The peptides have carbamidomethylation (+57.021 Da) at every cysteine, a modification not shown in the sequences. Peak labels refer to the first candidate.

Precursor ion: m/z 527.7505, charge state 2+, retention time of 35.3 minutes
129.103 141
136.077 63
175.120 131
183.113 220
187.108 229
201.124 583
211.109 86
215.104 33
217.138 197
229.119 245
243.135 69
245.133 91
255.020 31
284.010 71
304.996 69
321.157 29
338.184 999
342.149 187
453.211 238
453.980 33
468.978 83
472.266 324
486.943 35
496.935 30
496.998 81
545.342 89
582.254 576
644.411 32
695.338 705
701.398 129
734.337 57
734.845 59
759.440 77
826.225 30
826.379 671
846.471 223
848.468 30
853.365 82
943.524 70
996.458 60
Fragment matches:
175.12	y1+ +R
338.18	y2+ +Y
453.21	y3+ +N(deam)
582.25	y4+ +E
695.34	y5+ +L
826.38	y6+ +M
229.12	b2+ +EV
321.16	y2-NH3+
211.11	b2-H2O+
342.15	b3-H2O+
201.12	a2+
217.14	internal ML-CO
243.14	internal LE
245.13	internal ML
136.08	immonium Y
Call: EVMLEN(deam)YR [99%]
Modifications: deamidation on N6
Theoretical neutral mass: 1053.4801 Da
Matched intensity: 68%
Cleavages seen: 6 of 7
Precursor neutral mass: 1053.486 Da
Order taken from the database: E1-V2

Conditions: The sample was sourced from Homo sapiens. The digest was prepared with trypsin. The spectra were recorded with HCD fragmentation.